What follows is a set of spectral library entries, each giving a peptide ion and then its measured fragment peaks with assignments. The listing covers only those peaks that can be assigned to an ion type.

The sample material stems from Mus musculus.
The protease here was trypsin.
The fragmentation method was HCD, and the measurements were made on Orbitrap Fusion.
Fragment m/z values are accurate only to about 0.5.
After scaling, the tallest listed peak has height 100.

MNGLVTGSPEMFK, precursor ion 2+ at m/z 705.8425
(129.1,14) "y1-H2O"
(147.2,9) "y1"
(229.1,9) "b2-NH3"
(246.1,23) "b2"
(285.2,23) "b3-H2O"
(294.2,8) "y2"
(303.1,50) "b3"
(388.2,24) "a4"
(399.2,9) "b4-NH3"
(416.2,16) "b4"
(425.3,10) "y3"
(487.2,9) "a5"
(651.3,23) "y5"
(652.3,10) "y5 isotope"
(696.7,9) "precursor-H2O++"
(738.4,9) "y6"
(795.4,35) "y7"
(796.4,15) "y7 isotope"
(896.4,100) "y8"
(897.4,45) "y8 isotope"
(995.5,74) "y9"
(996.5,38) "y9 isotope"
(1108.5,8) "y10"
(1165.6,21) "y11"
(1166.6,19) "y11 isotope"
Assignment confidence: firm

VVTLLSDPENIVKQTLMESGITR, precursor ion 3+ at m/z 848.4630
(171.1,41) "a2"
(199.1,38) "b2"
(282.2,17) "b3-H2O"
(300.1,27) "b3"
(395.2,14) "b4-H2O"
(533.4,9) "y5"
(793.3,19) "y7"
(810.5,12) "b15-H2O++"
(908.6,100) "y16++"
(966.0,19) "y17++"
(1007.4,16) "y9"
(1009.7,85) "y18++"
(1065.9,40) "y19++"
(1122.7,23) "y20++"
(1135.6,15) "y10"
(1173.4,63) "y21++"
(1263.7,9) "y11"
(1362.7,14) "y12"
Assignment confidence: firm